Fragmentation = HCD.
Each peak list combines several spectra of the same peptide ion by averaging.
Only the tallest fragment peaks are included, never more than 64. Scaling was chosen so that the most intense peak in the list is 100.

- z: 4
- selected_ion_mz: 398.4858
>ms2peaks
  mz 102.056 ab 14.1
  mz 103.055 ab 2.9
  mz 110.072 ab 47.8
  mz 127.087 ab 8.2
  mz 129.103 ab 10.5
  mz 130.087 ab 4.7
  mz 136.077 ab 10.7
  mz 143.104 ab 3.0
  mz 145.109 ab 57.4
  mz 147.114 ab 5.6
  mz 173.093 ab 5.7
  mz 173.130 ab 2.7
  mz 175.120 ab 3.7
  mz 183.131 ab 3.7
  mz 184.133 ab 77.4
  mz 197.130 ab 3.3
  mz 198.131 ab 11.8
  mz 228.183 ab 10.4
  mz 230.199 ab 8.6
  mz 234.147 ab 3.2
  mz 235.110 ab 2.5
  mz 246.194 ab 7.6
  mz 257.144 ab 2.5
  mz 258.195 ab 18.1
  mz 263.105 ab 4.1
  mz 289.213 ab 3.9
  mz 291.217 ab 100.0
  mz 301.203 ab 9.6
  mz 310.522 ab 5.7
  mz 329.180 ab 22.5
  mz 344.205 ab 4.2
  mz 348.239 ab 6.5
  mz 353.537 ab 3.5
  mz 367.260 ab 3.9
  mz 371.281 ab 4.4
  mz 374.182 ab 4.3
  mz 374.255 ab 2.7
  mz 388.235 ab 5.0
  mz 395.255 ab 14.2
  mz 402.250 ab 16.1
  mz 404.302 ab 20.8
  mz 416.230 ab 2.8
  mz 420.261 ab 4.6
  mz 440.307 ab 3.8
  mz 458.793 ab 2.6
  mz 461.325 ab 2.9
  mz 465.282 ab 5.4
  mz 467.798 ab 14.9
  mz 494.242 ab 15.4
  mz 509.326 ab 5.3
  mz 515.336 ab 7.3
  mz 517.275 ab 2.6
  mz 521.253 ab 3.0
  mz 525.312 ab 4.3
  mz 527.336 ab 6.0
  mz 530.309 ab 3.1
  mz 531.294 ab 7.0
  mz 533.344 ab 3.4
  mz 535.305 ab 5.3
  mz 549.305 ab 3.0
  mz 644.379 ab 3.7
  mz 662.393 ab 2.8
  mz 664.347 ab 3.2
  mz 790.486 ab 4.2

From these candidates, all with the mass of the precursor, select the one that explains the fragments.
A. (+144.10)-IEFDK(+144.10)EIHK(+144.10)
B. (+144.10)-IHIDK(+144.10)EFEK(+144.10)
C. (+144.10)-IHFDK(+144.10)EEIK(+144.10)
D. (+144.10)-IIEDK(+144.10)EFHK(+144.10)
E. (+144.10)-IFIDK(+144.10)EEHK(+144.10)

Selected: C, (+144.10)-IHFDK(+144.10)EEIK(+144.10).

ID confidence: very high
Marked peaks: imm(E) = 102.056, imm(H) = 110.072, cleaved tag = 145.109, b2^2 = 198.131, a1 = 230.199, FD-CO internal = 235.110, b1 = 258.195, FD internal = 263.105, y1 = 291.217, b5^3 = 310.522, b4^2 = 329.180, b6^3 = 353.537, a2 = 367.260, K(+144.10)E-CO internal = 374.255, DK(+144.10) internal = 388.235, b2 = 395.255, K(+144.10)E internal = 402.250, y2 = 404.302, y5-H2O^2 = 458.793, b5^2 = 465.282, y5^2 = 467.798, y3-H2O = 515.336, DK(+144.10)E internal = 517.275, y6^2 = 525.312, K(+144.10)EE internal = 531.294, y3 = 533.344, FDK(+144.10) internal = 535.305, y4-H2O = 644.379, y4 = 662.393, FDK(+144.10)E internal = 664.347